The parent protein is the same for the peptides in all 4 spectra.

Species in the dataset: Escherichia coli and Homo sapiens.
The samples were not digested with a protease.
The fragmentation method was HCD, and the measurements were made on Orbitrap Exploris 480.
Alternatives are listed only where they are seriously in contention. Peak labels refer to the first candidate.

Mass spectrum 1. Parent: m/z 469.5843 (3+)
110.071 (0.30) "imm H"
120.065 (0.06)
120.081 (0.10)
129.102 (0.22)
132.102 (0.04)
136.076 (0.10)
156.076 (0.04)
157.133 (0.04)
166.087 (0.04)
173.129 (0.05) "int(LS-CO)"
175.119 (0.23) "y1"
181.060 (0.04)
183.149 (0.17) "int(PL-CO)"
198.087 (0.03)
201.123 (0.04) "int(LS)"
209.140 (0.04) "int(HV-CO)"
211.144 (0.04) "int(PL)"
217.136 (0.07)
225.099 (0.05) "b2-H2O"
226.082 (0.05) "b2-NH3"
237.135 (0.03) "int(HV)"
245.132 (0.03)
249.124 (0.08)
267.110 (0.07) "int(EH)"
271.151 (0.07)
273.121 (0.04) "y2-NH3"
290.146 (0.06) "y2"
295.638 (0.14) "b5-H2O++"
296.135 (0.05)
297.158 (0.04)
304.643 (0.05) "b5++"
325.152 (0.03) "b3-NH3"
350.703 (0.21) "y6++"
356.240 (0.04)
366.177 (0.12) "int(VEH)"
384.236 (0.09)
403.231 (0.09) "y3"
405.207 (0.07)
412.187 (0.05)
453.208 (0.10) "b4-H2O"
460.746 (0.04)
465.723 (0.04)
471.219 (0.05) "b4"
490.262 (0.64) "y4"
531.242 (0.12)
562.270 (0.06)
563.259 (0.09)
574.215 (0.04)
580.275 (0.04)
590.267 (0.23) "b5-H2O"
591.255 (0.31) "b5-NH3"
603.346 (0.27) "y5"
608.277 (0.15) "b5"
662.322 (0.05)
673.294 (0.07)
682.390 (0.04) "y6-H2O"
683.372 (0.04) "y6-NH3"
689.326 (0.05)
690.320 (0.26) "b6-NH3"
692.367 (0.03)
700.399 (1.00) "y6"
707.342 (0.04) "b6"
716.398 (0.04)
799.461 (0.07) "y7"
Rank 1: QNVEHVPLSLDR
Estimated confidence: 0.99
Runners-up: none in contention

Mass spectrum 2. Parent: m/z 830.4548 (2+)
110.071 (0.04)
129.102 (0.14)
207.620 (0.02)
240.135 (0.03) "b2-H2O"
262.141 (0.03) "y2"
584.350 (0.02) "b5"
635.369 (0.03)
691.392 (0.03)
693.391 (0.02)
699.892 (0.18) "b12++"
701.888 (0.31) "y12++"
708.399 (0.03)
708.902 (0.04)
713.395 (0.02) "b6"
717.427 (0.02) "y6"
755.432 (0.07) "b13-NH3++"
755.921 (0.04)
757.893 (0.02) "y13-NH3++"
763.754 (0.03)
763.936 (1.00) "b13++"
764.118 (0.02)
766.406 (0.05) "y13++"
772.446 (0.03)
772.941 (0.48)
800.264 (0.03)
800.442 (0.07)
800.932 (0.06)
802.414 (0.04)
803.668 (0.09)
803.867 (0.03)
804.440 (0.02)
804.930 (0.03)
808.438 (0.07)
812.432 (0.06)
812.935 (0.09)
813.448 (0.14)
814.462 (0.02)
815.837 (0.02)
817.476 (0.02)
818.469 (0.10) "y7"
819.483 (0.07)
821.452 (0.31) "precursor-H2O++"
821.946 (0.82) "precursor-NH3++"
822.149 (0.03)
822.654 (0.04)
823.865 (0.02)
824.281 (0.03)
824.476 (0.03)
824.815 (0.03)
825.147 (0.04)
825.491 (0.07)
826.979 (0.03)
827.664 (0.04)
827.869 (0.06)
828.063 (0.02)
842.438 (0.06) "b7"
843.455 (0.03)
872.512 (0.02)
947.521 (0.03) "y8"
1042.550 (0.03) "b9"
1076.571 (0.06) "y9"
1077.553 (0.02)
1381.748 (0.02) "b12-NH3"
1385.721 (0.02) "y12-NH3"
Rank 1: KEGIREETVSLRKD
Estimated confidence: 0.99
Runners-up: none in contention

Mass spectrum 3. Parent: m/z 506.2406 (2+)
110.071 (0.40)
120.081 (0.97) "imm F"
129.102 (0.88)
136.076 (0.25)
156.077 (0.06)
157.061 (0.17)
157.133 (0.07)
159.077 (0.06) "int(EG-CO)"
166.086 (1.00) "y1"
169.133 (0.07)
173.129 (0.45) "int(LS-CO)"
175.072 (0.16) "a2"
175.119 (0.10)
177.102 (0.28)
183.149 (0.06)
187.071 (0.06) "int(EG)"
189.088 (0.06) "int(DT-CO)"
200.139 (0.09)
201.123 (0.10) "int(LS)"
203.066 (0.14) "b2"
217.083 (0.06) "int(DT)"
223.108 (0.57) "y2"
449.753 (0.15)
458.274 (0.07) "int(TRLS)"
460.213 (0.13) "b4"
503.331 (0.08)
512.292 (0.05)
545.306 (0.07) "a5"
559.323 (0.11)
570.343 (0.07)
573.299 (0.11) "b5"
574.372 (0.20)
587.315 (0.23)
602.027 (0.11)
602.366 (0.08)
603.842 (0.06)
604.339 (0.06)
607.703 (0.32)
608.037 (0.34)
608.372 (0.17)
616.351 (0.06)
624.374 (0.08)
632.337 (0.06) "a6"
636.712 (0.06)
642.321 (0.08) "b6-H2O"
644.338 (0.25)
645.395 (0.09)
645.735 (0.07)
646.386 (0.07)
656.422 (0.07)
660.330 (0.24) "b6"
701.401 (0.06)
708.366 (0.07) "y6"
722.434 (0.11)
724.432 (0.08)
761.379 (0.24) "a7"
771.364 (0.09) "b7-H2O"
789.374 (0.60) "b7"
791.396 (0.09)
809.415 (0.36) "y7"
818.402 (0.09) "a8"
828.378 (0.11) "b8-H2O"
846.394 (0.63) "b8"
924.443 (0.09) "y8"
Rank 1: SDTRLSEGF
Estimated confidence: 0.99
Runners-up: none in contention

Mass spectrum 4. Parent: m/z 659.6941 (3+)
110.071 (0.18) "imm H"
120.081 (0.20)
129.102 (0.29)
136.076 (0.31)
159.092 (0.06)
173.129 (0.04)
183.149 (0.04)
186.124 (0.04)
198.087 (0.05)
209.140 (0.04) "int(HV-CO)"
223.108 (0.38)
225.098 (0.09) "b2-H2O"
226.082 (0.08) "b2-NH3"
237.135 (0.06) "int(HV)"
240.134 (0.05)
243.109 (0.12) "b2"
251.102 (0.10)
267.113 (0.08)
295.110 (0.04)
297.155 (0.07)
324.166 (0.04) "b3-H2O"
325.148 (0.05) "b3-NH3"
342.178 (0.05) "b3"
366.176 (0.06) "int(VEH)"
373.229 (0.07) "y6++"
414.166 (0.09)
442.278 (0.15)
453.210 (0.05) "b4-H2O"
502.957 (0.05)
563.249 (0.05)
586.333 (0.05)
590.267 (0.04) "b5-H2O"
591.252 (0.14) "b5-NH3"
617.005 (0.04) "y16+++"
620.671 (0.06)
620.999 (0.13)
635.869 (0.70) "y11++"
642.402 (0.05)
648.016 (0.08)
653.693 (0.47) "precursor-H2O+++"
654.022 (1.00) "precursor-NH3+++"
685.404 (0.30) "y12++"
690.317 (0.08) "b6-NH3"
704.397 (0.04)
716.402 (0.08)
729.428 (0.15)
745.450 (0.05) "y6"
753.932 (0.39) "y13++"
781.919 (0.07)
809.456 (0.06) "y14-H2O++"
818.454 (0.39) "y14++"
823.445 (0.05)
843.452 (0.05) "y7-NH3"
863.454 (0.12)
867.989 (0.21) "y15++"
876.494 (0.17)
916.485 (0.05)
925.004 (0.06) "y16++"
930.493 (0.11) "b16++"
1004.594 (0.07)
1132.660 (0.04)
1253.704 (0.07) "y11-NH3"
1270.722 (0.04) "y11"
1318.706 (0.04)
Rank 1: QNVEHVPLSLDRAMRLV
Estimated confidence: 0.99
Runners-up: none in contention

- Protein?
  Proteasome subunit beta type-1 (PSMB1, P20618, Homo sapiens).

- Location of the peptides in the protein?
  SDTRLSEGF (53-61), QNVEHVPLSLDR (187-198), QNVEHVPLSLDRAMRLV (187-203), KEGIREETVSLRKD (228-241).

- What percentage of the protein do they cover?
  Sequence coverage is 17% (40 of 241 residues).